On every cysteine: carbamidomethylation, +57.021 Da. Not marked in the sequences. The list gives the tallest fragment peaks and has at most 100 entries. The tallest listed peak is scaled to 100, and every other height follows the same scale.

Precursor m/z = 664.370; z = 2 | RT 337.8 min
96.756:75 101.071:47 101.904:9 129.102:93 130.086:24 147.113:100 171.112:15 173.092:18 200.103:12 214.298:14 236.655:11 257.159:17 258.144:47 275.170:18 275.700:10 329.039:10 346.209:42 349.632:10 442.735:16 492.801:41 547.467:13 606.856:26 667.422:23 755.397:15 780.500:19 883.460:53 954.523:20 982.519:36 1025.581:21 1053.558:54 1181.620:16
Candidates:
  DLDRIAAQVAQK (confidence 0.99)
Calculated monoisotopic mass: 1326.7256 Da | Matched intensity: 71% | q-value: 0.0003 | Protein match: 40S ribosomal protein S19 (TRIADDRAFT_38108, B3S4T5) | Measured neutral mass: 1326.725 Da | Order not fixed by the main ion series: L2-D3, R4-A7
Peak assignments:
101.071,immonium Q
129.102,y1-H2O
130.086,y1-NH3
147.113,y1
171.112,int VA
200.103,int AQ
257.159,y2-H2O
258.144,y2-NH3
275.170,y2
346.209,y3
492.801,y9++
606.856,y11++
755.397,b7
883.460,b8
982.519,b9
1053.558,b10
1181.620,b11

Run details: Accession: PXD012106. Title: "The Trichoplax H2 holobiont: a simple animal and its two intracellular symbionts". Taxon: Trichoplax sp. H2. The sample: material: whole animals. Enzyme used for proteolysis: trypsin. Spectra were acquired by HCD fragmentation; the instrument was Q Exactive.